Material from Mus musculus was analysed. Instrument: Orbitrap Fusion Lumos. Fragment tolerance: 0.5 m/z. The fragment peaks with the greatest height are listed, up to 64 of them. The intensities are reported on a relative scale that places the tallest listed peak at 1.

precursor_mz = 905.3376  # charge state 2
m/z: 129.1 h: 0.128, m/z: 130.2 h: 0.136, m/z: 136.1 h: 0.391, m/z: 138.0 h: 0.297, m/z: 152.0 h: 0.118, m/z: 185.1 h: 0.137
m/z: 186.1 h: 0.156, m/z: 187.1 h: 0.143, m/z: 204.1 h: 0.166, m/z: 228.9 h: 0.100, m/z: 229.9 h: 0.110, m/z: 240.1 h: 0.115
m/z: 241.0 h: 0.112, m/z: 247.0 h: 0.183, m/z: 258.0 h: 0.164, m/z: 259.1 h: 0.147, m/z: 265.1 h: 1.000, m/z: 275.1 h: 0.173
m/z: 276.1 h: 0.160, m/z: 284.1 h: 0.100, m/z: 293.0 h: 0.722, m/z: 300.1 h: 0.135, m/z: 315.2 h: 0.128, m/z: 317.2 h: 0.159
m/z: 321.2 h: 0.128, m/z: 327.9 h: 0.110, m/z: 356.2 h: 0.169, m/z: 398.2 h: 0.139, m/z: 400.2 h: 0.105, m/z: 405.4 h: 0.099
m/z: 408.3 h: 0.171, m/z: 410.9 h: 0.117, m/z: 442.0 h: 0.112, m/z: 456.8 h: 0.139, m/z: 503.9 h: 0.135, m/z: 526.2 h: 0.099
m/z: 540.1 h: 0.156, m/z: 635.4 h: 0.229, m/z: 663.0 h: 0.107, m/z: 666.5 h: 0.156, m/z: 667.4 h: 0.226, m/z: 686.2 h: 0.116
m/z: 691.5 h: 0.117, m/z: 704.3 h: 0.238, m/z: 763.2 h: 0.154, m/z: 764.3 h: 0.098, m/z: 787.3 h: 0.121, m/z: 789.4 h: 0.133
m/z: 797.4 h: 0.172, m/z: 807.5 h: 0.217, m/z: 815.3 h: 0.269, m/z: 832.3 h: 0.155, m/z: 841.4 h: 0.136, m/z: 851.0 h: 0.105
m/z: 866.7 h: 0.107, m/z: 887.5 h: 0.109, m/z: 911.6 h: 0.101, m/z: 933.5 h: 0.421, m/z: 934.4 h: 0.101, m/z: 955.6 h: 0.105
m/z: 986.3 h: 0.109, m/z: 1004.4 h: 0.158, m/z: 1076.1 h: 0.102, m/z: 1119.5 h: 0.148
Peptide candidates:
- EYVSNDATQS(ph)DDEEK (85%)
- EYVSNDAT(ph)QSDDEEK (15%)
Elemental formula: C69H105N18O37P
Monoisotopic mass: 1808.6626 Da
Share of listed intensity explained: 36%
Protein: WD repeat-containing protein 44 (Wdr44, Q6NVE8)
Location: 396-410
Fragment ions for the leading candidate:
- y1-H2O, 129.1
- imm(Y), 136.1
- a2, 265.1
- b2-H2O, 275.1
- b2, 293.0
- y5, 635.4
- y11++, 666.5
- y6-H3PO4, 704.3
- y7-H3PO4, 832.3
- y8-H3PO4, 933.5
- y8-H3PO4 isotope, 934.4
- y9-H3PO4, 1004.4
- y10-H3PO4, 1119.5